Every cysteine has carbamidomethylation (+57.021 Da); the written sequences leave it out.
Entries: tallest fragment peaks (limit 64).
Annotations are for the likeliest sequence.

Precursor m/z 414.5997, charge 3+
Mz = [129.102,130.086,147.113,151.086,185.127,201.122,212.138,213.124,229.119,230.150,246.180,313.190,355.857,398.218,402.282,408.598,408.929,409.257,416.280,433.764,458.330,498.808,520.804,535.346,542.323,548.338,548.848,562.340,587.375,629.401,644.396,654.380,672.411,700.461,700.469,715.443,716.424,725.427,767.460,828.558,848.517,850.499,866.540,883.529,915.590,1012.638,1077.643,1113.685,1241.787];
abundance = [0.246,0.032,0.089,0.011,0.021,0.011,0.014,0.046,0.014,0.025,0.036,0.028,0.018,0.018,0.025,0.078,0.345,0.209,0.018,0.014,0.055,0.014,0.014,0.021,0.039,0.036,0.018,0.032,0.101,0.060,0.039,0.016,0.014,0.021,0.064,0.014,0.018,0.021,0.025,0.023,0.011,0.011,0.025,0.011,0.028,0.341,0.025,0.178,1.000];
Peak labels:
- y1-H2O, 129.10
- y1-NH3, 130.09
- y1, 147.11
- int. EV-CO, 201.12
- b2-H2O, 212.14
- b2-NH3, 213.12
- int. EV, 229.12
- b2, 230.15
- y2, 246.18
- precursor-H2O+++, 408.60
- precursor-NH3+++, 408.93
- y4, 458.33
- b9++, 498.81
- b5, 542.32
- b10++, 548.34
- y5, 587.38
- int. PSKLEV, 654.38
- y6, 700.46
- y7, 828.56
- b8, 883.53
- y8, 915.59
- y9, 1012.64
- y10, 1113.69
- precursor, 1241.79
Best hit: KTPSKLEVIVK
P(correct): 0.99
Formula: C57H104N14O16; Mass error: +1.4 ppm; Intensity explained: 78%; Cleavages seen: 10 of 10; Observed mass: 1240.777 Da

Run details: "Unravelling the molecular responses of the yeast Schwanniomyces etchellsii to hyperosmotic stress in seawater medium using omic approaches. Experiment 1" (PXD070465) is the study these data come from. The proteins underwent trypsin digestion. Recorded on TripleTOF 6600+.